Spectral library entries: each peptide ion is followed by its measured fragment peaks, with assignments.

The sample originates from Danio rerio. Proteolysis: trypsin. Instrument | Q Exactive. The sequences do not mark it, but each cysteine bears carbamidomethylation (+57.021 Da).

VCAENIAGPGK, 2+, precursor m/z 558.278
84.045  13% [immonium E-H2O],
84.081  16% [immonium K-NH3],
86.097  80% [immonium L/I],
87.056  9% [immonium N],
88.040  7%,
101.071  12%,
102.055  23% [immonium E],
110.071  9%,
117.102  100%,
120.081  16%,
127.086  7% [internal-GP-CO],
129.102  26% [y1-H2O],
130.086  10% [y1-NH3],
133.043  25% [immonium C(cam)],
136.075  18%,
141.065  11%,
143.118  32%,
147.112  18% [y1],
155.081  12% [internal-GP],
169.096  19%,
173.092  6% [internal-AE-CO],
173.128  11%,
175.119  15%,
183.112  10%,
186.123  6% [y2-H2O],
187.144  19%,
193.096  7%,
197.128  7%,
199.071  6%,
200.138  10% [internal-NI-CO],
201.086  6% [internal-AE],
201.123  14%,
204.080  26% [internal-CA-CO],
204.134  15% [y2],
221.092  10%,
226.118  6% [internal-AGP],
228.134  14% [internal-NI],
232.075  21% [internal-CA],
232.110  31% [a2],
240.134  20%,
243.079  29%,
260.106  46% [b2],
262.150  8%,
283.177  8% [y3-H2O],
292.128  8%,
301.186  65% [y3],
312.154  11%,
315.131  10% [internal-AEN],
322.186  8%,
340.197  9% [y4-H2O],
358.207  89% [y4],
361.116  13% [internal-CAE],
386.149  11%,
429.245  60% [y5],
531.278  6%,
542.329  16% [y6],
656.371  24% [y7],
686.328  18%,
687.321  7%,
709.355  8%,
767.398  7% [y8-H2O],
785.413  28% [y8],
856.450  68% [y9],
1016.479  17% [y10]
Match confidence: near certain